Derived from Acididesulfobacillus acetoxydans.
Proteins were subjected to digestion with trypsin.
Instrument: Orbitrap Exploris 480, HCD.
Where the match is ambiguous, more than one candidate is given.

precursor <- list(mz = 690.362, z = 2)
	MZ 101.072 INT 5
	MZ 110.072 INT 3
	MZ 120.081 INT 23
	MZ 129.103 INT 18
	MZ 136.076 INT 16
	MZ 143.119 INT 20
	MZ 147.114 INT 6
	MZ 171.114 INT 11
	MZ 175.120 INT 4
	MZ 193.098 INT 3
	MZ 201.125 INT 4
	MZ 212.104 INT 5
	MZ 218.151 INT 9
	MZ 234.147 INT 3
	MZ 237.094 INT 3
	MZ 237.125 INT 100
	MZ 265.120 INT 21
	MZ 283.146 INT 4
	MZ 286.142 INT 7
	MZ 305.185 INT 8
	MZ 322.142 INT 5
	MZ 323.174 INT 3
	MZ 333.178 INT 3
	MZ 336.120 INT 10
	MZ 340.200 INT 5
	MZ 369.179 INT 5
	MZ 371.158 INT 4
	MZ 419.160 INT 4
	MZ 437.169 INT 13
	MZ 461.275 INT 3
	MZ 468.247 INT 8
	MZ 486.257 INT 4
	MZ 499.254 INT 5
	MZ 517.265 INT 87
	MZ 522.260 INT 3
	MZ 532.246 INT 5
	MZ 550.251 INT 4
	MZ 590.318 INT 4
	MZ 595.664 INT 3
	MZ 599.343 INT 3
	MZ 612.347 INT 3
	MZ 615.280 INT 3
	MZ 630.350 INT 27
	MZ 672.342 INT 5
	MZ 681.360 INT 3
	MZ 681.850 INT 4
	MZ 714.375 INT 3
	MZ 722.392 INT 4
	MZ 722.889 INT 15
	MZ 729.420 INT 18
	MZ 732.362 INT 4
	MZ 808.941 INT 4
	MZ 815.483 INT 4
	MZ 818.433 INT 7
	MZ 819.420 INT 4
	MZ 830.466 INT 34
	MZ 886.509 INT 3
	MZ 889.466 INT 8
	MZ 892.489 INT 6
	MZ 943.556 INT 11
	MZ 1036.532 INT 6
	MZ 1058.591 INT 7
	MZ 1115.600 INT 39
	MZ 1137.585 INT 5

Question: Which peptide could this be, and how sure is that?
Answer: {"TYGDLTVIPDASK": "very strong"}

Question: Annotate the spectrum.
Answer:
- 147.114: y1
- 234.147: y2
- 305.185: y3
- 517.265: y5
- 630.350: y6
- 729.420: y7
- 830.466: y8
- 943.556: y9
- 1058.591: y10
- 1115.600: y11
- 265.120: b2
- 322.142: b3
- 437.169: b4
- 550.251: b5
- 129.103: y1-18
- 499.254: y5-18
- 419.160: b4-18
- 532.246: b5-18
- 732.362: b7-18
- 237.125: a2
- 522.260: a5
- 681.360: prec-18^2
- 681.850: prec-17^2
- 201.125: int. TV
- 286.142: int. GDL
- 336.120: int. YGD
- 371.158: int. PDAS
- 136.076: imm. Y

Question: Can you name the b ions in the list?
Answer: b2, b3, b4 and b5.

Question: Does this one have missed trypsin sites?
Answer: None present.

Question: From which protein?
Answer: GDP-6-deoxy-D-mannose reductase (DEACI_0201, A0A8S0Y1K7), residues 335 to 347.

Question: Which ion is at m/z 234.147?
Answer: m/z 234.147 is identified as y2, representing the last 2 residues (SK), charge 1+.